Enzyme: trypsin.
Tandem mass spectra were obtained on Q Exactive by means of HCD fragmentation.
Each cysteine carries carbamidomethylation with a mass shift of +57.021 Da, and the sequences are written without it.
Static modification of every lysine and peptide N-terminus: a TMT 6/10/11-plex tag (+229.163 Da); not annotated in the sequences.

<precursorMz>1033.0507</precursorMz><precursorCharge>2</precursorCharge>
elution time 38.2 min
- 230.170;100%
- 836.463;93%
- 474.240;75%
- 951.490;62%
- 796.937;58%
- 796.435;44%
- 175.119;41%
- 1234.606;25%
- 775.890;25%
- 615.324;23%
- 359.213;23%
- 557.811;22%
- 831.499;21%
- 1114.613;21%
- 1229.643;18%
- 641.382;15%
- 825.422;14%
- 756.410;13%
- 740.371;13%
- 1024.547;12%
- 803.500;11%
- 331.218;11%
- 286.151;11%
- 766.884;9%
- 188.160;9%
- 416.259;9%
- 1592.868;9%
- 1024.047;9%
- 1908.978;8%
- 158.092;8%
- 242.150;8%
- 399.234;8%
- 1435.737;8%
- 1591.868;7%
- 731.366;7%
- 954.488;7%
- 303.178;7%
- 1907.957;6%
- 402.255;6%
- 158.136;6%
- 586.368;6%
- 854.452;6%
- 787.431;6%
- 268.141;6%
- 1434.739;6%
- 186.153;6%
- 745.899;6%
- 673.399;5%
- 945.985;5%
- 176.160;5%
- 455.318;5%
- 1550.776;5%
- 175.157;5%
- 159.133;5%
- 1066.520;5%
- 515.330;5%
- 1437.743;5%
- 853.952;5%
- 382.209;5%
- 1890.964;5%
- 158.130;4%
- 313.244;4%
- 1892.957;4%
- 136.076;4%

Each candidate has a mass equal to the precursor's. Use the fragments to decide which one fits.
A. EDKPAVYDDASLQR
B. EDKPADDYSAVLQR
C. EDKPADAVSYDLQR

EDKPADDYSAVLQR, candidate B. Matched ions (b and y): 14 for A, 23 for B and 16 for C.

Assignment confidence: 99%
Assignments: y1 = 175.119 | y2 = 303.178 | y3 = 416.259 | y4 = 515.330 | y5 = 586.368 | y6 = 673.399 | y7 = 836.463 | y8 = 951.490 | y9 = 1066.520 | y11 = 1234.606 | y12 = 1591.868 | y12++ = 796.435 | y13++ = 853.952 | b1 = 359.213 | b2 = 474.240 | b3 = 831.499 | b6 = 1114.613 | b7 = 1229.643 | b7++ = 615.324 | b9++ = 740.371 | b10 = 1550.776 | b10++ = 775.890 | b11++ = 825.422 | y1-NH3 = 158.092 | y2-NH3 = 286.151 | y3-NH3 = 399.234 | y12-H2O++ = 787.431 | b9-H2O++ = 731.366 | b10-H2O++ = 766.884 | a1 = 331.218 | a3 = 803.500 | precursor-H2O++ = 1024.047 | precursor-NH3++ = 1024.547 | int(LQ) = 242.150 | int(KP) = 455.318 | int(DKPA) = 641.382 | imm. Y = 136.076 | intact tag = 230.170 | y12++ iso1 = 796.937 | y13++ iso1 = 854.452 | y12 iso1 = 1592.868